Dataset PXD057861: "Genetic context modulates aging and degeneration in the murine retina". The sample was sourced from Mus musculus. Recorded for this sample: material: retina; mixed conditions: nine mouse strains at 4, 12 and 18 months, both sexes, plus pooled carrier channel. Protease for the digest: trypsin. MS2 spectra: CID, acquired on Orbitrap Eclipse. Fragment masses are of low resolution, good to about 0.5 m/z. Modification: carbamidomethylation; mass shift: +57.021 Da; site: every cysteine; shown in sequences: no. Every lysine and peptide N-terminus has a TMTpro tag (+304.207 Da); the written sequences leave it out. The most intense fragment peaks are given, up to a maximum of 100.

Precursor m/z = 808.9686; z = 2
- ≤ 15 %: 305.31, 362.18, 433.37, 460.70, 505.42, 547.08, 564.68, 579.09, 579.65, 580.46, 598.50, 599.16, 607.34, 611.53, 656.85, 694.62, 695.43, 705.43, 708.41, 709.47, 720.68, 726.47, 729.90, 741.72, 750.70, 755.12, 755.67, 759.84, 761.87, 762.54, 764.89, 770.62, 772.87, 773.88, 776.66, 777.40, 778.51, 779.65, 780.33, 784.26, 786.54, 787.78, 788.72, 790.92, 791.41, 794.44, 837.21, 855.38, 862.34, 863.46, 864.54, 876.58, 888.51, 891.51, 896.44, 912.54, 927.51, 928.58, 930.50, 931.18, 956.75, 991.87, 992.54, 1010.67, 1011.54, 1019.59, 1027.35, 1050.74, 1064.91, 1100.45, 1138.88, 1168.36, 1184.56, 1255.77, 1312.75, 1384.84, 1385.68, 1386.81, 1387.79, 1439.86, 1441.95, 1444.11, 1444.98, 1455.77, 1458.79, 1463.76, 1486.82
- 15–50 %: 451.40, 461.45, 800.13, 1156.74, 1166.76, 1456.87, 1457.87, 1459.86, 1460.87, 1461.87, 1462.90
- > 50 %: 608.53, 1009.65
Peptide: GVFPGEQFK, probability 99%
Modifications: only the fixed ones; Theoretical neutral mass: 1615.9219 Da; Mass error: +0.4 ppm; Intensity explained: 50%; Protein's organism: Mus musculus; Order not shown by the fragments: none
Marked peaks: 451.40 y(1)+ +K, 598.50 y(2)+ +F, 726.47 y(3)+ +Q, 912.54 y(5)+ +GE, 1009.65 y(6)+ +P, 505.42 y(6)++, 1156.74 y(7)+ +F, 579.09 y(7)++, 1255.77 y(8)+ +V, 362.18 b(1)+ +G, 461.45 b(2)+ +V, 608.53 b(3)+ +F, 705.43 b(4)+ +P, 762.54 b(5)+ +G, 891.51 b(6)+ +E, 1019.59 b(7)+ +Q, 1166.76 b(8)+ +F, 709.47 y(3)-NH3+, 992.54 y(6)-NH3+, 433.37 a(2)+ or y(1)-H2O+, 580.46 a(3)+ or y(2)-H2O+, 800.13 precursor-H2O++, 1010.67 y(6)+ 13C